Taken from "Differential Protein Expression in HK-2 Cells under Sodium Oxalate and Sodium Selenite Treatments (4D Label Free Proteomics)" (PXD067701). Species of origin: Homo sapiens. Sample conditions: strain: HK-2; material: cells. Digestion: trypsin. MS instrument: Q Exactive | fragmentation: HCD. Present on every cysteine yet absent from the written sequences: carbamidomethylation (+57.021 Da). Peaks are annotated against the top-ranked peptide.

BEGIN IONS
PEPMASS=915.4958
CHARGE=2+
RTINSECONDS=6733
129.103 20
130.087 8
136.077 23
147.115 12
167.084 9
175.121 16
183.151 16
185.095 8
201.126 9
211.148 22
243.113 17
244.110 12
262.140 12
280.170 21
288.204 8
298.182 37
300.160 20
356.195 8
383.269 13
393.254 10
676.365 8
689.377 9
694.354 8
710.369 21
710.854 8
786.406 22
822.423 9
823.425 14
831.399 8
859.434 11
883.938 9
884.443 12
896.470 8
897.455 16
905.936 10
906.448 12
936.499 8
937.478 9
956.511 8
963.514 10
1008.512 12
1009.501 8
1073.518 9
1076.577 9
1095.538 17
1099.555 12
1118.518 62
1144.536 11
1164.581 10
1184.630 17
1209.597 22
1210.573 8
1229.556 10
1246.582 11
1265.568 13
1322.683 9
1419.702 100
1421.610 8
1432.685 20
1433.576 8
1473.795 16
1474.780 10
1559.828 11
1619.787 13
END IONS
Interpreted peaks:
136.077,Y immonium
175.121,y1
183.151,a2
211.148,b2
280.170,b3-H2O
288.204,y2
298.182,b3
393.254,b4-H2O
676.365,y5-NH3
710.369,y12 2+
822.423,y6
937.478,y7
1008.512,y8
1095.538,y9
1209.597,y10
1322.683,y11
1419.702,y12
Likeliest peptide: LPSLPLNSADEIYELR
Reliability: 99%
PTMs: none
Elemental formula: C82H132N20O27
Organism: Homo sapiens
Observed mass: 1828.977 Da
Peptide ends: one end was not made by the enzyme
Order taken from the database: L1-P2, E11-E14